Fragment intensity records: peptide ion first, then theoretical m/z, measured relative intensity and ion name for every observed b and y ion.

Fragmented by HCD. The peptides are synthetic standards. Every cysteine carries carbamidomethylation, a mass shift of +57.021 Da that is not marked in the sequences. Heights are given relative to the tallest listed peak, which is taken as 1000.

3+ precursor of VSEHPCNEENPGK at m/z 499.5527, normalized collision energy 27
[
#1 mass=147.113, height=16 = y1+
#2 mass=187.108, height=38 = b2+
#3 mass=204.134, height=12 = y2+
#4 mass=301.187, height=123 = y3+
#5 mass=355.650, height=4 = b6++
#6 mass=412.671, height=8 = b7++
#7 mass=415.230, height=38 = y4+
#8 mass=453.209, height=24 = b4+
#9 mass=474.198, height=4 = y8++
#10 mass=477.193, height=13 = b8++
#11 mass=522.724, height=143 = y9++
#12 mass=541.714, height=4 = b9++
#13 mass=544.273, height=37 = y5+
#14 mass=591.254, height=108 = y10++
#15 mass=598.735, height=7 = b10++
#16 mass=647.262, height=31 = b11++
#17 mass=655.775, height=92 = y11++
#18 mass=673.315, height=21 = y6+
#19 mass=699.291, height=1000 = y12++
#20 mass=710.293, height=7 = b6+
#21 mass=787.358, height=27 = y7+
#22 mass=824.336, height=12 = b7+
#23 mass=947.389, height=14 = y8+
#24 mass=953.378, height=12 = b8+
#25 mass=1044.442, height=195 = y9+
#26 mass=1082.421, height=5 = b9+
#27 mass=1196.464, height=7 = b10+
]

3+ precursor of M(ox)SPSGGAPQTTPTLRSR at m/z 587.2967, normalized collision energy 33
[
#1 mass=175.119, height=46 = y1+
#2 mass=235.075, height=150 = b2+
#3 mass=332.127, height=6 = b3+
#4 mass=365.222, height=6 = y6++
#5 mass=466.270, height=11 = y8++
#6 mass=530.299, height=9 = y9++
#7 mass=578.825, height=248 = y10++
#8 mass=614.344, height=43 = y11++
#9 mass=642.855, height=81 = y12++
#10 mass=671.365, height=338 = y13++
#11 mass=714.881, height=451 = y14++
#12 mass=729.437, height=15 = y6+
#13 mass=763.408, height=1000 = y15++
#14 mass=806.924, height=103 = y16++
#15 mass=1156.643, height=11 = y10+
]

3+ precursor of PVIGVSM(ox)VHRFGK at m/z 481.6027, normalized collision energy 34
[
#1 mass=147.113, height=388 = y1+
#2 mass=197.128, height=916 = b2+
#3 mass=204.134, height=269 = y2+
#4 mass=254.156, height=58 = y4++
#5 mass=351.203, height=125 = y3+
#6 mass=445.737, height=118 = y7++
#7 mass=489.253, height=320 = y8++
#8 mass=507.304, height=303 = y4+
#9 mass=538.787, height=129 = y9++
#10 mass=567.298, height=689 = y10++
#11 mass=623.840, height=1000 = y11++
#12 mass=644.363, height=414 = y5+
#13 mass=673.374, height=241 = y12++
#14 mass=700.370, height=59 = b7+
#15 mass=743.431, height=224 = y6+
#16 mass=977.499, height=177 = y8+
]

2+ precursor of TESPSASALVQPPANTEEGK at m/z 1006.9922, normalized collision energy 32
[
#1 mass=231.098, height=22 = b2+
#2 mass=563.267, height=30 = y5+
#3 mass=677.310, height=45 = y6+
#4 mass=731.321, height=32 = b8+
#5 mass=748.347, height=35 = y7+
#6 mass=845.400, height=121 = y8+
#7 mass=942.453, height=1000 = y9+
#8 mass=1070.511, height=64 = y10+
#9 mass=1169.580, height=71 = y11+
#10 mass=1282.664, height=47 = y12+
#11 mass=1440.733, height=31 = y14+
]

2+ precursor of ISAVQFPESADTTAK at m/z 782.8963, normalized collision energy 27
[
#1 mass=147.113, height=12 = y1+
#2 mass=201.123, height=51 = b2+
#3 mass=218.150, height=15 = y2+
#4 mass=272.160, height=257 = b3+
#5 mass=319.198, height=20 = y3+
#6 mass=371.229, height=171 = b4+
#7 mass=420.245, height=59 = y4+
#8 mass=460.222, height=67 = y9++
#9 mass=499.287, height=102 = b5+
#10 mass=533.756, height=39 = y10++
#11 mass=535.272, height=31 = y5+
#12 mass=597.786, height=30 = y11++
#13 mass=606.309, height=26 = y6+
#14 mass=646.356, height=109 = b6+
#15 mass=682.838, height=8 = y13++
#16 mass=693.341, height=53 = y7+
#17 mass=726.354, height=8 = y14++
#18 mass=743.409, height=4 = b7+
#19 mass=822.384, height=34 = y8+
#20 mass=872.451, height=3 = b8+
#21 mass=919.437, height=1000 = y9+
#22 mass=1066.505, height=440 = y10+
#23 mass=1145.547, height=2 = b11+
#24 mass=1194.564, height=213 = y11+
#25 mass=1246.595, height=1 = b12+
#26 mass=1293.632, height=38 = y12+
#27 mass=1347.643, height=3 = b13+
#28 mass=1364.669, height=17 = y13+
#29 mass=1451.701, height=10 = y14+
]

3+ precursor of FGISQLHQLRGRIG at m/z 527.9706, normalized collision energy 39
[
#1 mass=189.123, height=39 = y2+
#2 mass=205.097, height=125 = b2+
#3 mass=318.181, height=33 = b3+
#4 mass=400.248, height=46 = y7++
#5 mass=402.246, height=64 = y4+
#6 mass=468.778, height=185 = y8++
#7 mass=512.782, height=44 = b9++
#8 mass=525.320, height=201 = y9++
#9 mass=589.349, height=196 = y10++
#10 mass=632.865, height=1000 = y11++
#11 mass=689.407, height=205 = y12++
#12 mass=717.918, height=514 = y13++
#13 mass=799.490, height=15 = y7+
#14 mass=936.549, height=21 = y8+
]

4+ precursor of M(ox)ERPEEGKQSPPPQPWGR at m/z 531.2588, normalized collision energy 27
[
#1 mass=175.119, height=12 = y1+
#2 mass=232.140, height=12 = y2+
#3 mass=258.140, height=157 = y4++
#4 mass=277.085, height=8 = b2+
#5 mass=330.145, height=6 = b5++
#6 mass=370.696, height=8 = y6++
#7 mass=394.666, height=16 = b6++
#8 mass=396.849, height=25 = b10+++
#9 mass=418.220, height=37 = y3+
#10 mass=419.222, height=22 = y7++
#11 mass=429.200, height=419 = b11+++
#12 mass=433.186, height=11 = b3+
#13 mass=461.550, height=365 = b12+++
#14 mass=467.748, height=12 = y8++
#15 mass=493.901, height=66 = b13+++
#16 mass=511.264, height=23 = y9++
#17 mass=515.273, height=1000 = y4+
#18 mass=531.599, height=76 = y14+++
#19 mass=536.588, height=55 = b14+++
#20 mass=551.253, height=6 = b9++
#21 mass=594.769, height=223 = b10++
#22 mass=615.983, height=31 = y16+++
#23 mass=643.296, height=164 = b11++
#24 mass=659.282, height=11 = b5+
#25 mass=691.822, height=118 = b12++
#26 mass=732.373, height=8 = y13++
#27 mass=740.384, height=153 = y6+
#28 mass=788.324, height=16 = b6+
#29 mass=804.378, height=85 = b14++
#30 mass=837.437, height=13 = y7+
#31 mass=845.346, height=9 = b7+
]

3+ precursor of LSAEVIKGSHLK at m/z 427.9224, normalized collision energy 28
[
#1 mass=147.113, height=43 = y1+
#2 mass=201.123, height=56 = b2+
#3 mass=260.197, height=35 = y2+
#4 mass=271.158, height=1 = y5++
#5 mass=272.160, height=5 = b3+
#6 mass=335.206, height=11 = y6++
#7 mass=371.229, height=1 = b7++
#8 mass=391.748, height=15 = y7++
#9 mass=397.256, height=9 = y3+
#10 mass=401.203, height=9 = b4+
#11 mass=441.282, height=52 = y8++
#12 mass=484.288, height=8 = y4+
#13 mass=500.271, height=26 = b5+
#14 mass=505.803, height=69 = y9++
#15 mass=511.785, height=23 = b10++
#16 mass=541.309, height=414 = y5+
#17 mass=541.322, height=414 = y10++
#18 mass=568.327, height=2 = b11++
#19 mass=584.838, height=1000 = y11++
#20 mass=613.356, height=1 = b6+
#21 mass=669.404, height=103 = y6+
#22 mass=782.488, height=81 = y7+
#23 mass=881.557, height=31 = y8+
#24 mass=1010.599, height=13 = y9+
#25 mass=1022.563, height=20 = b10+
]

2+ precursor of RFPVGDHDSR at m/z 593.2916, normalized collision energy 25
[
#1 mass=175.119, height=37 = y1+
#2 mass=262.151, height=1000 = y2+
#3 mass=304.177, height=21 = b2+
#4 mass=377.178, height=16 = y3+
#5 mass=441.707, height=16 = y8++
#6 mass=514.237, height=285 = y4+
#7 mass=515.241, height=55 = y9++
#8 mass=672.346, height=354 = b6+
#9 mass=809.405, height=16 = b7+
#10 mass=882.406, height=54 = y8+
#11 mass=924.432, height=851 = b8+
#12 mass=1011.464, height=24 = b9+
#13 mass=1029.475, height=74 = y9+
]

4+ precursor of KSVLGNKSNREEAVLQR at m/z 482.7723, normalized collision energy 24
[
#1 mass=175.119, height=22 = y1+
#2 mass=208.634, height=14 = y3++
#3 mass=303.178, height=35 = y2+
#4 mass=401.214, height=14 = y10+++
#5 mass=405.226, height=13 = b11+++
#6 mass=416.262, height=97 = y3+
#7 mass=443.913, height=57 = y11+++
#8 mass=448.241, height=22 = b12+++
#9 mass=464.764, height=21 = b9++
#10 mass=471.920, height=23 = b13+++
#11 mass=481.927, height=20 = y12+++
#12 mass=500.934, height=55 = y13+++
#13 mass=504.942, height=34 = b14+++
#14 mass=515.330, height=34 = y4+
#15 mass=538.629, height=72 = y14+++
#16 mass=557.802, height=39 = y9++
#17 mass=571.652, height=147 = y15+++
#18 mass=600.662, height=1000 = y16+++
#19 mass=601.318, height=691 = y10++
#20 mass=665.365, height=28 = y11++
#21 mass=707.376, height=50 = b13++
#22 mass=807.440, height=22 = y14++
]

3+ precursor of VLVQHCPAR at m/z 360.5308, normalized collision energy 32
[
#1 mass=175.119, height=632 = y1+
#2 mass=213.160, height=247 = b2+
#3 mass=246.156, height=132 = y2+
#4 mass=320.653, height=420 = y5++
#5 mass=343.209, height=675 = y3+
#6 mass=434.216, height=126 = y7++
#7 mass=503.239, height=878 = y4+
#8 mass=640.298, height=1000 = y5+
#9 mass=768.357, height=388 = y6+
]